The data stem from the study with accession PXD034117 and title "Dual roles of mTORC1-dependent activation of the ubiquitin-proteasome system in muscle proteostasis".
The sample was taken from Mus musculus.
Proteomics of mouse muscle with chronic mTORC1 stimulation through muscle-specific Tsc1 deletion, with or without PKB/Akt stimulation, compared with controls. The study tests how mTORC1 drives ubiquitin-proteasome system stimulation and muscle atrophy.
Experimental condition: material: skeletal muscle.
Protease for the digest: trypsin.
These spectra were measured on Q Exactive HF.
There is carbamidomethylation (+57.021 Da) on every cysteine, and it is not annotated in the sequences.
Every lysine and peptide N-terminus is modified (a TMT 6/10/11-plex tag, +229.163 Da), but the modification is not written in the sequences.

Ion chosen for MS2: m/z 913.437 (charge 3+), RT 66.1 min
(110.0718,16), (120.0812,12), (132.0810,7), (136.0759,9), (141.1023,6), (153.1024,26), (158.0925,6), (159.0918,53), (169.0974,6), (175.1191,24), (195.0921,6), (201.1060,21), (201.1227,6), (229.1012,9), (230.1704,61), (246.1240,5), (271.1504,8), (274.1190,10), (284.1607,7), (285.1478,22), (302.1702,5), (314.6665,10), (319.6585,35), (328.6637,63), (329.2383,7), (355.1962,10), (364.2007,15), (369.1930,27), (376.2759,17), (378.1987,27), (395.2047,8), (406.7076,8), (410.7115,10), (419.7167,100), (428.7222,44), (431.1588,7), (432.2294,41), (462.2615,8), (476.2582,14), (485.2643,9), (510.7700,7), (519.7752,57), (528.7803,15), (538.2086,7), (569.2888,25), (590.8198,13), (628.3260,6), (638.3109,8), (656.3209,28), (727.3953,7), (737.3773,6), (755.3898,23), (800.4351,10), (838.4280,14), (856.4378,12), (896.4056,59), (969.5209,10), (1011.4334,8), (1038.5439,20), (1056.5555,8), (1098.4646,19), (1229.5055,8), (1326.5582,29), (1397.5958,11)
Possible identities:
  SDHSVTLSWVAPMSDGGGGLCGYR (prob. 0.99)
PTMs: only the fixed ones
Matched intensity: 85%
Backbone bonds with an ion: 15 of 23
Residues the ladder does not order: S1-D2, W9-V10, G16-C21, G22-Y23
Assignments:
- Imm-H, 110.0718
- Imm-Y, 136.0759
- int. AP-CO, 141.1023
- y1-NH3, 158.0925
- Imm-W, 159.0918
- int. AP, 169.0974
- y1, 175.1191
- int. PM-CO, 201.1060
- int. VT, 201.1227
- int. PM, 229.1012
- intact tag, 230.1704
- int. SW-CO, 246.1240
- int. SW, 274.1190
- int. TLS-H2O, 284.1607
- b3++, 285.1478
- int. TLS, 302.1702
- b4-H2O++, 319.6585
- b4++, 328.6637
- b5-H2O++, 369.1930
- b5++, 378.1987
- y3, 395.2047
- b6-H2O++, 419.7167
- b6++, 428.7222
- int. PMSD, 431.1588
- b2, 432.2294
- b7-H2O++, 476.2582
- b7++, 485.2643
- b8-H2O++, 519.7752
- b8++, 528.7803
- y4-NH3, 538.2086
- b3, 569.2888
- a4, 628.3260
- b4-H2O, 638.3109
- b4, 656.3209
- a5, 727.3953
- b5-H2O, 737.3773
- b5, 755.3898
- b6-H2O, 838.4280
- b6, 856.4378
- y9, 896.4056
- b7, 969.5209
- y10, 1011.4334
- b8-H2O, 1038.5439
- b8, 1056.5555
- y11, 1098.4646
- y12, 1229.5055
- y13, 1326.5582
- y14, 1397.5958